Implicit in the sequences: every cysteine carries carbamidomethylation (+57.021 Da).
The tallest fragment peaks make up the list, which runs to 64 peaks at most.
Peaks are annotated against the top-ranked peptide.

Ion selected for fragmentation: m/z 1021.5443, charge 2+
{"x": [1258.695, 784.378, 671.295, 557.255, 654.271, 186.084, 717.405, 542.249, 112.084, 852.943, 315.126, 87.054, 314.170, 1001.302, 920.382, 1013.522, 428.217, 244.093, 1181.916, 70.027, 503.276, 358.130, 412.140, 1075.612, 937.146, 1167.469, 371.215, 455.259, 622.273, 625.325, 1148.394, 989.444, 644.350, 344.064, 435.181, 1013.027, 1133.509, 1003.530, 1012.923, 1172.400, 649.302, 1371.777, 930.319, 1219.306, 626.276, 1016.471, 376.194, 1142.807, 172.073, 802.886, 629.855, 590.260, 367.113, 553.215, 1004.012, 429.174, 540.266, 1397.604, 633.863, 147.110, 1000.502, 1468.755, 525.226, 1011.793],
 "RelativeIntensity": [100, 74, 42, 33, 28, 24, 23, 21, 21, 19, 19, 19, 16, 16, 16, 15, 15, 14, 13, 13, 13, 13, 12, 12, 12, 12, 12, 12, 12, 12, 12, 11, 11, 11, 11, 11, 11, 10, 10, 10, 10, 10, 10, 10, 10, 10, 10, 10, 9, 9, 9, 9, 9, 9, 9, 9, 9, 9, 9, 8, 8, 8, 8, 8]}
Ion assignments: 147.110 [y1 +K]; 503.276 [y4 +DQL]; 717.405 [y6 +TL]; 1258.695 [y11]; 629.855 [y11++]; 1371.777 [y12 +L]; 314.170 [b3 +[+27.9949]-TLA]; 428.217 [b4 +N]; 557.255 [b5 +E]; 671.295 [b6 +N]; 784.378 [b7 +L]; 654.271 [b6-NH3]; 1013.027 [precursor-NH3++]; 315.126 [int. ANE]; 358.130 [int. NEN]; 87.054 [immonium N]; 1013.522 [precursor-NH3++ isotope]
ID: [+27.9949]-TLANENLPSPFLTLDQLK
Certainty: 0.40

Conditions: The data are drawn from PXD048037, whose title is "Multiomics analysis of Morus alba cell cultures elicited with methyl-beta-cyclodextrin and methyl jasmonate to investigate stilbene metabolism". Source organism: Morus alba. Sample conditions: material: suspension culture cells; extract: total protein, phenol extraction, tryptic digest; time: 48 h. Proteolytic enzyme: trypsin. Precursors were fragmented using CID; instrument: 6550 iFunnel Q-TOF LC/MS.